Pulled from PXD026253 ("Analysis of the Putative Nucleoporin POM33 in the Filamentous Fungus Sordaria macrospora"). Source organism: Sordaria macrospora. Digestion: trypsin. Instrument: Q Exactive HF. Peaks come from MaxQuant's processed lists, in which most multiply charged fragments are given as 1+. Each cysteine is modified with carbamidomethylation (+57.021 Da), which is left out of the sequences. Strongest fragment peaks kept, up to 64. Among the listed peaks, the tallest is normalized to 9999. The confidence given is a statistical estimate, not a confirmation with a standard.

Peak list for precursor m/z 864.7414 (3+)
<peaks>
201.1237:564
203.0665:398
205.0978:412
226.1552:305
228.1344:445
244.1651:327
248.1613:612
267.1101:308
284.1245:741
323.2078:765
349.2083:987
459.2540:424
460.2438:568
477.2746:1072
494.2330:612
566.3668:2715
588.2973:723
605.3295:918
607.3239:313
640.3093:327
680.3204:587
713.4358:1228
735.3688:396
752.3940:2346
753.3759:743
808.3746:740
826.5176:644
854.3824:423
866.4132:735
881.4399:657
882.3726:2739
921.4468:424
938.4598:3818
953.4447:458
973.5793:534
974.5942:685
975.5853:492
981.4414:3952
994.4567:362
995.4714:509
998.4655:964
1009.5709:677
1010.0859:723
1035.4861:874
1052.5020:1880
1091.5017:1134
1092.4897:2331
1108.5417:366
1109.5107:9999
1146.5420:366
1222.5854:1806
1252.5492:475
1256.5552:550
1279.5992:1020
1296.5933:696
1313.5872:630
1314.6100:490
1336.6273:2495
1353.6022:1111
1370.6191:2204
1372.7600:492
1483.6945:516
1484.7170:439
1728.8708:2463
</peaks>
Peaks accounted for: 248.1613 [y2], 349.2083 [y3], 477.2746 [y4], 605.3295 [y5], 752.3940 [y6], 881.4399 [y7], 938.4598 [y8], 1052.5020 [y9], 1370.6191 [y13], 203.0665 [b2], 882.3726 [b7], 981.4414 [b8], 1109.5107 [b9], 1222.5854 [b10], 1279.5992 [b11], 640.3093 [b11^2], 1336.6273 [b12], 1483.6945 [b13], 994.4567 [b18^2], 459.2540 [y4-H2O], 460.2438 [y4-NH3], 588.2973 [y5-NH3], 735.3688 [y6-NH3], 921.4468 [y8-NH3], 1035.4861 [y9-NH3], 1296.5933 [y12-NH3], 1353.6022 [y13-NH3], 284.1245 [b3-H2O], 1091.5017 [b9-H2O], 1092.4897 [b9-NH3], 854.3824 [a7], 953.4447 [a8], 205.0978 [internal-GF], 228.1344 [internal-VQ], 267.1101 [internal-HE], 494.2330 [internal-QHEV]
Likeliest peptide: DSVWQHEVQLGGFGNGEFQQTTK 0.99
Modified residues: none
Chemical formula: C114H166N32O38
Theoretical neutral mass: 2591.2041 Da
Error: -0.7 ppm
Cleavages seen: 16 of 22
Protein: GH16 domain-containing protein (SMACR_09536, A0A8S8ZFP8)
Location: 147-169
Organism: Sordaria macrospora
Residues the ladder does not order: D1-S2, V3-E7, T22-K23